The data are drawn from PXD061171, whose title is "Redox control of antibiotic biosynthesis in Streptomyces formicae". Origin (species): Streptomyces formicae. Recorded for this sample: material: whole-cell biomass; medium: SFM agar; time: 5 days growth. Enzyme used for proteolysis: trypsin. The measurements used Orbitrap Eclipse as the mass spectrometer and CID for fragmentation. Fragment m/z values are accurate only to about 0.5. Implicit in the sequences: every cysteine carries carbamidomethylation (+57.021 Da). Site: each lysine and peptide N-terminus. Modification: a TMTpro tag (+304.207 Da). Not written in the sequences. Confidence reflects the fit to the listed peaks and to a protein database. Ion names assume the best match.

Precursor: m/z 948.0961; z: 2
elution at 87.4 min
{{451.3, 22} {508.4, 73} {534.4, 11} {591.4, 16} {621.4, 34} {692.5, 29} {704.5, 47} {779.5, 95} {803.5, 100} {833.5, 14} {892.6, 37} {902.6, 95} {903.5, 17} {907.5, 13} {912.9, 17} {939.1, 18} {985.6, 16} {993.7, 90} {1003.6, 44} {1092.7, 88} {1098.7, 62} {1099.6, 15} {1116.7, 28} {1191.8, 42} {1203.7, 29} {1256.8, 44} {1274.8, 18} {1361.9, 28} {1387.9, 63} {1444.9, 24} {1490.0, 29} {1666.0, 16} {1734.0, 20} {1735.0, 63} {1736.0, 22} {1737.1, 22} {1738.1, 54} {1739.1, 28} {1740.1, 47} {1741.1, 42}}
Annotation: 451.3 [y1] | 508.4 [y2] | 621.4 [y3] | 692.5 [y4] | 779.5 [y5] | 892.6 [y6] | 993.7 [y7] | 1092.7 [y8] | 1191.8 [y9] | 1361.9 [y11] | 1490.0 [y12] | 534.4 [b2] | 591.4 [b3] | 704.5 [b4] | 803.5 [b5] | 902.6 [b6] | 1003.6 [b7] | 1116.7 [b8] | 1203.7 [b9] | 1274.8 [b10] | 1387.9 [b11] | 1444.9 [b12] | 985.6 [b7-H2O] | 1098.7 [b8-H2O] | 1256.8 [b10-H2O] | 939.1 [p-H2O++] | 903.5 [b6 isotope] | 1099.6 [b8-H2O isotope]
Peptide: TQGLVVTISALGK
Match confidence: 99%
Modifications: only the fixed ones | Monoisotopic mass: 1894.1748 Da | Bond coverage: 12 of 12 | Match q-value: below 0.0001 | Protein: Adenylate kinase (adk, A0A291QEC6) | Measured neutral mass: 1894.178 Da